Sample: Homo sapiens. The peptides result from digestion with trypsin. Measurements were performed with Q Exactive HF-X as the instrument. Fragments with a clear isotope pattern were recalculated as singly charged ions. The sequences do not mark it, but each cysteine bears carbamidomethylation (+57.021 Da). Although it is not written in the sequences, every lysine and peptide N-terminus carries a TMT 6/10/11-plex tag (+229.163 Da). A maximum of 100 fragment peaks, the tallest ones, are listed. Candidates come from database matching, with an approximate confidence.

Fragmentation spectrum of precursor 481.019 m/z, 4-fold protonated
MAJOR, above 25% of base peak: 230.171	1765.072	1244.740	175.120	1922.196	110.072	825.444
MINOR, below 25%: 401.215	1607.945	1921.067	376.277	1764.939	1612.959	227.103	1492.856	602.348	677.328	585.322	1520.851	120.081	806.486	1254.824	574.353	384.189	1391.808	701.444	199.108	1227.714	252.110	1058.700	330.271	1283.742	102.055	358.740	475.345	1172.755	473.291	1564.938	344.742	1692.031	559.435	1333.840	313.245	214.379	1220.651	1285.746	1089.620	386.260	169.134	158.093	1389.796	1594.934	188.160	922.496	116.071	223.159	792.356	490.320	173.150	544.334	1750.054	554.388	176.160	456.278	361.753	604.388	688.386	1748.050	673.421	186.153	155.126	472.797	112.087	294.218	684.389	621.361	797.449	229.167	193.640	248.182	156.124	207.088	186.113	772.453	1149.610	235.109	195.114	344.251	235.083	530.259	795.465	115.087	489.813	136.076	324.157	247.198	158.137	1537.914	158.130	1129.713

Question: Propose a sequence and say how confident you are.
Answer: RSEVAKDFEPER
Certainty: secure, 99%
Other candidates: -

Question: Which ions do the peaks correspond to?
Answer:
230.171: intact tag
1244.740: b7+
175.120: y1+
401.215: y3+
1921.067: prec+
1492.856: a9+
602.348: b3+
677.328: y5+
585.322: b3-NH3+
1520.851: b9+
120.081: imm. F
574.353: a3+
384.189: y3-NH3+
1391.808: b8+
1227.714: b7-NH3+
102.055: imm. E
1220.651: y8+
158.093: y1-NH3+
792.356: y6+
544.334: internal-AKD
456.278: b2-NH3+
112.087: imm. R-NH3
684.389: b4-NH3+
193.640: b1++
772.453: b5+
1149.610: y7+
530.259: y4+
1129.713: b6+

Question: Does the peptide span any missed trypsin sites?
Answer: 2 in total, after R1 and K6.

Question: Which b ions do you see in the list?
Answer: b1, b3, b5, b6, b7, b8 and b9.